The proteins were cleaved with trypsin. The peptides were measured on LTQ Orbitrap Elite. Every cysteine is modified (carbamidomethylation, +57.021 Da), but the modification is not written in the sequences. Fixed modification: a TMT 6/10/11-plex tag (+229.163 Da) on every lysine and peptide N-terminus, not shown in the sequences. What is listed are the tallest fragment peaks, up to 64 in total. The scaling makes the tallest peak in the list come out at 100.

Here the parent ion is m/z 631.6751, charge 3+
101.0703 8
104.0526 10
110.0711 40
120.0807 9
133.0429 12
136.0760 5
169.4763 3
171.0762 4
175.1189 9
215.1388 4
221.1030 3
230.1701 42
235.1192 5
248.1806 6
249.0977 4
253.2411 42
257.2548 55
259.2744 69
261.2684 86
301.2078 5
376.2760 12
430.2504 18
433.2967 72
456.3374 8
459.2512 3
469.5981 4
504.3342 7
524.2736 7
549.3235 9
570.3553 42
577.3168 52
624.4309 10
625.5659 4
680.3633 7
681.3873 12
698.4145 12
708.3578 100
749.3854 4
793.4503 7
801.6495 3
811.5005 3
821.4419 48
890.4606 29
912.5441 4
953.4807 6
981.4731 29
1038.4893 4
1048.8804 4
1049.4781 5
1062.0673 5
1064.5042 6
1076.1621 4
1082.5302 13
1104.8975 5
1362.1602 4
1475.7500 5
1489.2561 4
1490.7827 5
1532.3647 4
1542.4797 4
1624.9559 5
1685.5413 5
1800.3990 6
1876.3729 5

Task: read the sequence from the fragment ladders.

The precursor at m/z 631.6751 with charge 3+ has a neutral mass of 1892.003 Da.

Reading the y ions from the C-terminus, with water plus a proton (19.018) as the start:
y1 376.2760: +357.2582 = K(+229.16)
y2 433.2967: +57.0207 = G
y3 570.3553: +137.0586 = H
y4 698.4145: +128.0592 = Q
y5 811.5005: +113.0860 = L/I
y6 912.5441: +101.0436 = T
End of the y ladder to MH+: 980.47 = an unread stretch

For the b series, read from the N-terminus and start from a proton (1.007):
b1 301.2078: +300.2005 = A with the terminal +229.16
b2 430.2504: +129.0426 = E
b3 577.3168: +147.0664 = F
b4 708.3578: +131.0410 = M
b5 821.4419: +113.0841 = L/I
b6 981.4731: +160.0312 = C(+57.02)
b7 1082.5302: +101.0571 = T

So the match is AEFMLCTLQHGK, and its mass works out to 1892.005 Da. The masses do not tell L from I, so that choice is not read from the ladders.

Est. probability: 0.99
Fragment ions: b4 at 708.3578, y2 at 433.2967, b3 at 577.3168, b5 at 821.4419, whole tag at 230.1701, y3 at 570.3553, H immonium at 110.0711, b6 at 981.4731, b2 at 430.2504, b7 at 1082.5302, y4-NH3 at 681.3873, y4 at 698.4145, C(cam) immonium at 133.0429, y1 at 376.2760, M immonium at 104.0526, F immonium at 120.0807, a3 at 549.3235, Q immonium at 101.0703, a5 at 793.4503, a4 at 680.3633, a6 at 953.4807, b7-H2O at 1064.5042, b1 at 301.2078, y6 at 912.5441, int(TL) at 215.1388, y5 at 811.5005